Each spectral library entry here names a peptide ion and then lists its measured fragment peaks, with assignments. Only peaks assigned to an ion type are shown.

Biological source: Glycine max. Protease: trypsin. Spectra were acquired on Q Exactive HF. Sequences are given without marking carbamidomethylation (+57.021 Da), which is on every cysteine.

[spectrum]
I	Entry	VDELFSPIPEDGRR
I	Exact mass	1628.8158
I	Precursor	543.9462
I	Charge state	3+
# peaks
ion at 120.08, 370 [immonium F];
ion at 175.12, 461 [y(1)];
ion at 183.15, 370 [int. PI-CO];
ion at 185.09, 154 [int. SP];
ion at 187.11, 481 [a(2)];
ion at 207.11, 120 [int. FS-CO];
ion at 211.14, 165 [int. PI];
ion at 215.10, 999 [b(2)];
ion at 217.08, 114 [int. DE-CO];
ion at 235.11, 100 [int. FS];
ion at 243.13, 334 [y(4)-H2O++];
ion at 245.08, 489 [int. DE];
ion at 298.18, 80 [int. SPI];
ion at 316.15, 85 [a(3)];
ion at 342.13, 108 [int. PED];
ion at 344.14, 430 [b(3)];
ion at 358.16, 247 [int. DEL];
ion at 365.18, 439 [y(6)++];
ion at 388.24, 353 [y(3)];
ion at 470.25, 289 [y(8)++];
ion at 513.77, 322 [y(9)++];
ion at 555.25, 105 [int. PEDGR];
ion at 587.30, 343 [y(10)++];
ion at 643.85, 165 [y(11)++];
ion at 708.37, 173 [y(12)++];
ion at 711.35, 520 [y(6)-H2O];
ion at 712.34, 470 [y(6)-NH3];
ion at 729.36, 249 [y(6)];
ion at 765.88, 158 [y(13)++];
ion at 766.38, 163 [y(13)++ isotope];
ion at 921.49, 146 [y(8)-H2O];
ion at 922.48, 161 [y(8)-NH3];
ion at 939.49, 78 [y(8)];
ion at 1009.51, 76 [y(9)-NH3]
How sure: 0.99